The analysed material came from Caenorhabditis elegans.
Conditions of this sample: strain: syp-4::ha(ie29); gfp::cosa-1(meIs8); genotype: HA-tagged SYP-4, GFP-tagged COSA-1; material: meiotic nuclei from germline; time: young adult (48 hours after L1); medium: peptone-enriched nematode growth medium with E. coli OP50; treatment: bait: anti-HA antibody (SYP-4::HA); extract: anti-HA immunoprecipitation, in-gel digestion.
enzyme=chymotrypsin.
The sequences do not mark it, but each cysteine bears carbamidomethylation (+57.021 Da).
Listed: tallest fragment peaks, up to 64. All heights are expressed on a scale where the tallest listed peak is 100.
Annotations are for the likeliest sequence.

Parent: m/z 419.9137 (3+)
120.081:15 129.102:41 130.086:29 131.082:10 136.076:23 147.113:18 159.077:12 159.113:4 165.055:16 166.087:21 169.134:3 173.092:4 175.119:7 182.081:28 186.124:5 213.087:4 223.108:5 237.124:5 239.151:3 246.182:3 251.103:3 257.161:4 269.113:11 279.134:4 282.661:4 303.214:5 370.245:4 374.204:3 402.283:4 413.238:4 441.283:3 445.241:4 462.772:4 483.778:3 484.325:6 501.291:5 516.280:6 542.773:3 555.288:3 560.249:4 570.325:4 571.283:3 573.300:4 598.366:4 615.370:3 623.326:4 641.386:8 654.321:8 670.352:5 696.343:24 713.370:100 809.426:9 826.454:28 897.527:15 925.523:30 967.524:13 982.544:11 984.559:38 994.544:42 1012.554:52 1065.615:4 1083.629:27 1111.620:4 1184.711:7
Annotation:
147.113 → y1 +K
246.182 → y2 +V
501.291 → b4
713.370 → b6 +PD
826.454 → b7 +I
925.523 → b8 +V
1012.554 → b9 +S
1111.620 → b10 +V
129.102 → y1-H2O
130.086 → y1-NH3
696.343 → b6-NH3
809.426 → b7-NH3
994.544 → b9-H2O
897.527 → a8
984.559 → a9
1083.629 → a10
213.087 → internal PD
Possible peptides:
- RSTRPDIVSVK, almost certain
Mods: none
Formula: C53H96N18O17
Theoretical neutral mass: 1256.7201 Da
Precursor mass error: -0.6 ppm
Share of listed intensity explained: 59%
Bond coverage: 6 of 10
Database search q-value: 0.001
Organism: Caenorhabditis elegans
Order not shown by the fragments: R1-R4, P5-D6